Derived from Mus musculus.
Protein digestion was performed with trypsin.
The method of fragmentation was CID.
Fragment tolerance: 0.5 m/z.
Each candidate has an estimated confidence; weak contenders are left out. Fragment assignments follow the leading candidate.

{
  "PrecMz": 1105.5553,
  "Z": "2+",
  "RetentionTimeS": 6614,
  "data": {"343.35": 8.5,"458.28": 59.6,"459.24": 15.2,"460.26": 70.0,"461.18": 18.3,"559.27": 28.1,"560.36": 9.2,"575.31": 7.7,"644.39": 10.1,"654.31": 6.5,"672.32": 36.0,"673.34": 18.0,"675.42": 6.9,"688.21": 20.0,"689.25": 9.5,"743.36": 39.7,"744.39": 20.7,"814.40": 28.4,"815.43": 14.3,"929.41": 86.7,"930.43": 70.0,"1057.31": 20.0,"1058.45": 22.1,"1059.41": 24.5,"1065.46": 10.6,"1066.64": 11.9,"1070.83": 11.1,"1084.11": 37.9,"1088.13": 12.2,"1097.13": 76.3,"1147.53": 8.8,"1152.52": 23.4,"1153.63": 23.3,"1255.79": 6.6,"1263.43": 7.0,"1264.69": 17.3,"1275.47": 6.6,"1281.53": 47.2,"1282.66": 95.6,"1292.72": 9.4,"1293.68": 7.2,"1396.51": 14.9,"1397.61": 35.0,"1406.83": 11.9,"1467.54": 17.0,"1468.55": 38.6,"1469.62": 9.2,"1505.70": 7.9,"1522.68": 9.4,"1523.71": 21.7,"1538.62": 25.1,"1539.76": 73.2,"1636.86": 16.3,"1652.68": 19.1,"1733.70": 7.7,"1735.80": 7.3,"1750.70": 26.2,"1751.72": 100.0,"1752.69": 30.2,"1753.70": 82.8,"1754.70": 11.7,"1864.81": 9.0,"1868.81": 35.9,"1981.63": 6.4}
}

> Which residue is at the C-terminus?
R, that is, arginine.

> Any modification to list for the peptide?
Yes: a TMT 6/10/11-plex tag on the N-terminus.

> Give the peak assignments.
* 343.35 = b1
* 458.28 = b2
* 459.24 = b2 iso1
* 460.26 = y4
* 461.18 = y4 iso1
* 559.27 = b3
* 560.36 = b3 iso1
* 575.31 = y5
* 644.39 = a4
* 654.31 = b4-H2O
* 672.32 = b4
* 673.34 = b4 iso1
* 688.21 = y6
* 689.25 = y6 iso1
* 743.36 = b5
* 744.39 = b5 iso1
* 814.40 = b6
* 815.43 = b6 iso1
* 929.41 = b7
* 1058.45 = b8
* 1065.46 = y9
* 1152.52 = y10
* 1263.43 = y11-H2O
* 1275.47 = b10-NH3
* 1281.53 = y11
* 1292.72 = b10
* 1293.68 = b10 iso1
* 1396.51 = y12
* 1467.54 = y13
* 1505.70 = b12-NH3
* 1522.68 = b12
* 1538.62 = y14
* 1733.70 = b14-NH3
* 1735.80 = y16-NH3
* 1750.70 = b14

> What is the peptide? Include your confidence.
[TMT6plex]-IDTIAADESFTELDLGDR
Chance of being right: 0.99